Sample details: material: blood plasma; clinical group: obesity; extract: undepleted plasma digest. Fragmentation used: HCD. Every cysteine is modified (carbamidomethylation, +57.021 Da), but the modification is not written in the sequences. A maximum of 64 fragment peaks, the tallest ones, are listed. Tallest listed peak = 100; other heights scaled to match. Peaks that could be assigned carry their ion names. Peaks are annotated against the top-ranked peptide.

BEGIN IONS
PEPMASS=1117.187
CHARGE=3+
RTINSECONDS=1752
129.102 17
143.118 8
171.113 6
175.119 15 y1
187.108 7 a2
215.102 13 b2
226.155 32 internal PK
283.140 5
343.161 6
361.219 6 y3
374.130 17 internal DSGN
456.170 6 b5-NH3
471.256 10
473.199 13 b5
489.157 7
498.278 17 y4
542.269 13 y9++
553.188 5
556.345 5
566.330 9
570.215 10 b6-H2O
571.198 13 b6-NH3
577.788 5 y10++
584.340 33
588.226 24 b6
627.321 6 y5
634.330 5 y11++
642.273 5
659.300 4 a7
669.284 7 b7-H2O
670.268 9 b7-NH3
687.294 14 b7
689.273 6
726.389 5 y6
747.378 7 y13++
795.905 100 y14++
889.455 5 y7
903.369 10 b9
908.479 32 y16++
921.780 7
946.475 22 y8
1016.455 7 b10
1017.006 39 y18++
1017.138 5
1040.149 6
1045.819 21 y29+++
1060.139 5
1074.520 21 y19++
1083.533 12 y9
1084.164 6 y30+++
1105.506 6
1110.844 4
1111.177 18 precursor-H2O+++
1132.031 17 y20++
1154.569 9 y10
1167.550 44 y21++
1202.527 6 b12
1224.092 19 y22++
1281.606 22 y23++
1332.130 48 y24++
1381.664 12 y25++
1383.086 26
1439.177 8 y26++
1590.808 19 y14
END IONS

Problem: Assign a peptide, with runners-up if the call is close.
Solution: {"VDSGNDVTDIADDGCPKPPEIAHGYVEHSVR": "high, 99%"}